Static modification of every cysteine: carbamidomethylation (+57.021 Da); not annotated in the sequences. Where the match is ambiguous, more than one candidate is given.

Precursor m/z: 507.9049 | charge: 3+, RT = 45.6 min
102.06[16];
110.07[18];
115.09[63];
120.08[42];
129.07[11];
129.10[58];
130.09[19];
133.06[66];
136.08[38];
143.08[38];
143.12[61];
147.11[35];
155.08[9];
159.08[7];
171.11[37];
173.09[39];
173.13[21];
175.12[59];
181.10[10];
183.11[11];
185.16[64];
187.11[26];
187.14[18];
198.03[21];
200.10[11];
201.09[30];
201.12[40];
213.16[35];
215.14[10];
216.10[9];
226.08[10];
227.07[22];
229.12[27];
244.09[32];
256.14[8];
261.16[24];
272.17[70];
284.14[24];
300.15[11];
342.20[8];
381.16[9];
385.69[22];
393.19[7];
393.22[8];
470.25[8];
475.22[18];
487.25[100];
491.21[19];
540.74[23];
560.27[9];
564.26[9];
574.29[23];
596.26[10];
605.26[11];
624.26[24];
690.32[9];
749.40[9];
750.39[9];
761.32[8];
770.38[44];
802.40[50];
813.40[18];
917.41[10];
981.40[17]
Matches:
1) AAGIEVGYHGADM(ox)SK [99%]
Monoisotopic mass: 1520.6929 Da
Cleavages seen: 8 of 14
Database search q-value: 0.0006
Neutral mass: 1520.693 Da
Residues whose order the peaks leave open: G7-Y8, G10-S14
Identified fragments:
| m/z | ion |
|---|---|
| 147.11 | y1 |
| 624.26 | y6 |
| 761.32 | y7 |
| 381.16 | y7++ |
| 981.40 | y9 |
| 491.21 | y9++ |
| 540.74 | y10++ |
| 605.26 | y11++ |
| 690.32 | y13++ |
| 143.08 | b2 |
| 200.10 | b3 |
| 129.10 | y1-H2O |
| 130.09 | y1-NH3 |
| 560.27 | y6-CH4SO |
| 917.41 | y9-CH4SO |
| 596.26 | y11-H2O++ |
| 115.09 | a2 |
| 244.09 | int. GAD |
| 300.15 | int. GIE |
| 342.20 | int. IEV |
| 102.06 | imm E |
| 110.07 | imm H |
| 136.08 | imm Y |

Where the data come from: Enzymatic digestion was performed using trypsin. The mass spectrometer was Q Exactive HF.